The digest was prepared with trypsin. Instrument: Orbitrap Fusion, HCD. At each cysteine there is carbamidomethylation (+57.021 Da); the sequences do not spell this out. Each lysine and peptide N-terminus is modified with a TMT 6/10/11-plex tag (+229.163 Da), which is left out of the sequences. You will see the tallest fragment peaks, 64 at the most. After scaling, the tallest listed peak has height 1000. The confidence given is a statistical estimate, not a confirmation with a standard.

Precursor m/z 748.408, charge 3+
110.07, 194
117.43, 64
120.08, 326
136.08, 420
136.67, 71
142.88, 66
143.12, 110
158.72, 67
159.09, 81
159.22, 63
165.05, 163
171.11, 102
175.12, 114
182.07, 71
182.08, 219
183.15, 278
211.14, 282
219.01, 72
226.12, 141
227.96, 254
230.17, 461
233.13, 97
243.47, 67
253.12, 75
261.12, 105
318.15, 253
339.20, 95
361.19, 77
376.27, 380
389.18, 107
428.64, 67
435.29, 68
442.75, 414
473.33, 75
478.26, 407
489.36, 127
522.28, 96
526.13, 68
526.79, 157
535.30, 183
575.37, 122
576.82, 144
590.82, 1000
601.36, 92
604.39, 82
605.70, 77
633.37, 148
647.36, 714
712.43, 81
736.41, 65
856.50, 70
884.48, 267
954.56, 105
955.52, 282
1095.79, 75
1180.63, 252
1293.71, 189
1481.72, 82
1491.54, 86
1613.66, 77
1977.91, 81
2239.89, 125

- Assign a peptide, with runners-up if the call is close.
  VVFHGDAPQLPYGAPIVAY - 99%

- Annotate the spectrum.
  - b9^2, 590.82
- b10^2, 647.36
- cleaved tag, 230.17
- imm. Y, 136.08
- b6^2, 442.75
- b7^2, 478.26
- imm. F, 120.08
- internal LP, 211.14
- b7, 955.52
- internal LP-CO, 183.15
- b6, 884.48
- internal PYG, 318.15
- b9, 1180.63
- y1, 182.08
- imm. H, 110.07
- b10, 1293.71
- b8^2, 526.79
- y6, 633.37
- internal PQ, 226.12
- b3, 575.37
- internal VA-CO, 143.12
- internal PYGA, 389.18
- internal PY, 261.12
- internal VA, 171.11
- internal PY-CO, 233.13
- internal PQL, 339.20
- b4, 712.43
- y2, 253.12

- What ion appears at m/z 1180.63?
  The annotation at m/z 1180.63 is b9, which stands for the first 9 residues (VVFHGDAPQ), charge 1+.

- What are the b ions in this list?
  b3, b4, b6, b7, b8, b9 and b10.

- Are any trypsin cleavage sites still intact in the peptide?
  None present.